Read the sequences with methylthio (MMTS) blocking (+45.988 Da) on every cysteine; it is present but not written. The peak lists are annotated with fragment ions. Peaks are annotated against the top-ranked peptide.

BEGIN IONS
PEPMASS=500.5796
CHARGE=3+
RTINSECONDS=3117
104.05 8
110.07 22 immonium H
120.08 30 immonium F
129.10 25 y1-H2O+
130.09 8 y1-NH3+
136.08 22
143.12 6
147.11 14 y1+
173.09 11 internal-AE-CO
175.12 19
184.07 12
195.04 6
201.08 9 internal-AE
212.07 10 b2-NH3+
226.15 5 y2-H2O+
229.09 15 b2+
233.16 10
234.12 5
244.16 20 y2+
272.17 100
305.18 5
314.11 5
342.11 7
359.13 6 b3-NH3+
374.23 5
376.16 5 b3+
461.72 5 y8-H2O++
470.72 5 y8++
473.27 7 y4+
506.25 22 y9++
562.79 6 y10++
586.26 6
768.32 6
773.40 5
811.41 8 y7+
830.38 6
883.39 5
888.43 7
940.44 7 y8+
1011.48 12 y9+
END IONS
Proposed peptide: NNFLAENSHTQPK [99%]
Calculated mass: 1498.7165 Da | Mass error: +0.3 ppm | Share of listed intensity explained: 51% | Cleavages seen: 8 of 12 | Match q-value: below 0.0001 | Protein's organism: Saccharomyces cerevisiae | Neutral mass: 1498.717 Da

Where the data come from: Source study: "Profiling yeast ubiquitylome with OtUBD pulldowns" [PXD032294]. Biological source: Saccharomyces cerevisiae. Sample details: material: whole cell lysate, affinity pulldown eluate; medium: YPD; time: mid-exponential phase. The proteins were cleaved with trypsin. The instrument used was Q Exactive.